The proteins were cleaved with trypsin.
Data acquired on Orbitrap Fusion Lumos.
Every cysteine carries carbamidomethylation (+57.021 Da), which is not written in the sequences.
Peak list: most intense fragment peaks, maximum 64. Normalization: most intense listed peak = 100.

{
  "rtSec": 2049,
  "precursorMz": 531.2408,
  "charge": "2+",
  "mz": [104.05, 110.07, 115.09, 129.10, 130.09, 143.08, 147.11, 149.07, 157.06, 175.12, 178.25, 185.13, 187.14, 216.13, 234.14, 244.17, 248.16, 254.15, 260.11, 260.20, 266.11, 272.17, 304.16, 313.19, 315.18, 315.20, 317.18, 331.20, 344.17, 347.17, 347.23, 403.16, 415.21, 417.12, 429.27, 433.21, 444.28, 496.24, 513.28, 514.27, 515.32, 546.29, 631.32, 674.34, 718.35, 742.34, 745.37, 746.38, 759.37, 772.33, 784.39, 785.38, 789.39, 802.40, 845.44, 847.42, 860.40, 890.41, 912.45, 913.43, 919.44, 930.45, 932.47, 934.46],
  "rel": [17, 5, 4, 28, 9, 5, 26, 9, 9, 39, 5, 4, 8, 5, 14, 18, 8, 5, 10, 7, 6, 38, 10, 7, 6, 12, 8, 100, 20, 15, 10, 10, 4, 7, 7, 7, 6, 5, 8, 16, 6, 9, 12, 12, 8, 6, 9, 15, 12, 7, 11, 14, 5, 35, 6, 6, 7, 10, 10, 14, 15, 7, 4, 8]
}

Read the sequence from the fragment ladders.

The uncharged mass of the precursor at m/z 531.2408 (2+) is 1060.467 Da.

The y-ion series, read from the C-terminus, with a start of 19.018 (water plus a proton):
y1 147.11: +128.09 = K
y2 234.14: +87.03 = S
y3 331.20: +97.06 = P
y4 444.28: +113.08 = L/I
y5 515.32: +71.04 = A
y7 745.37: +230.05 = a mass that would fit D + D
y8 860.40: +115.03 = D
Subtracting the last y ion from MH+: 201.07 = a gap that may be N + S (this step gives no order)

Together the steps give <gap 201.07>D<gap 230.05>ALPSK, with each open stretch written as its mass. Any L could be I.

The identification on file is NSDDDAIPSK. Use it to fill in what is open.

201.07 = NS (calculated 201.075)
230.05 = DD (calculated 230.054)
Calculated mass 1060.467 Da; observed 1060.467 Da.

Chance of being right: 99%
Peak assignments: 129.10 (y1-H2O), 130.09 (y1-NH3), 147.11 (y1), 216.13 (y2-H2O), 234.14 (y2), 313.19 (y3-H2O), 331.20 (y3), 417.12 (int DDDA), 444.28 (y4), 515.32 (y5), 745.37 (y7), 860.40 (y8)
Another precursor seems to contribute: MQQQLEER (2+, m/z 531.25): 175.12 (y1), 260.11 (b2), 304.16 (y2), 433.21 (y3), 546.29 (y4), 674.34 (y5), 802.40 (y6)